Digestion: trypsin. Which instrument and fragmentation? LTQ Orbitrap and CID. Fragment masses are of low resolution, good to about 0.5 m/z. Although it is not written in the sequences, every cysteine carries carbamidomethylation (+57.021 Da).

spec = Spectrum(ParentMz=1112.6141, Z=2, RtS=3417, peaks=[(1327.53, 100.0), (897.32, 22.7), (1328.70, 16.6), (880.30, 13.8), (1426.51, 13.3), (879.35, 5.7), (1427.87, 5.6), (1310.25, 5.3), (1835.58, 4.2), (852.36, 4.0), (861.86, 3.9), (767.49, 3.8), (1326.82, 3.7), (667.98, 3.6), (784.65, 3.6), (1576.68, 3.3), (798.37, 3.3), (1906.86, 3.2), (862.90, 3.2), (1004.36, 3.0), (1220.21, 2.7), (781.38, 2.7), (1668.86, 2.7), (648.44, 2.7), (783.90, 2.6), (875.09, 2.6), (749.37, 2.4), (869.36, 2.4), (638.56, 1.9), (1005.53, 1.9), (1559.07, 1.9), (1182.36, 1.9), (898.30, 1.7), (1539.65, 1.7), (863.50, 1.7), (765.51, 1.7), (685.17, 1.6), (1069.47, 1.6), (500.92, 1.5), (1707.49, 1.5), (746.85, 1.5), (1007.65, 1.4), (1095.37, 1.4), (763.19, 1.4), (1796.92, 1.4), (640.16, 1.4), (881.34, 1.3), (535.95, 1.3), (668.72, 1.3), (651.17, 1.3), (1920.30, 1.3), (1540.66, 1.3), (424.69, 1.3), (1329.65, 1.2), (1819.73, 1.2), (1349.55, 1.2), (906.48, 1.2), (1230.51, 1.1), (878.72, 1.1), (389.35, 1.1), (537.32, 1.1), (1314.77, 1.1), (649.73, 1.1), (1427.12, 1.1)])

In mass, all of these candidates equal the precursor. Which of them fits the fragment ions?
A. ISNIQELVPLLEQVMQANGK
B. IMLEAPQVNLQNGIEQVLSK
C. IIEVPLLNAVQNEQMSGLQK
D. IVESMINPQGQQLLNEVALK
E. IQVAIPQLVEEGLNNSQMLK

Answer A: ISNIQELVPLLEQVMQANGK.

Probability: 90%
Fragment assignments:
b6-17 667.98
b7-17 781.38
b7 798.37
a8 869.36
y8 875.09
b8-18 879.35
b8-17 880.30
b8-17 iso1 881.34
b8 897.32
b8 iso1 898.30
y9 1004.36
y9 iso1 1005.53
y12 1327.53
y12 iso1 1328.70
y13 1426.51
b14 1576.68
y15 1668.86
b17 1906.86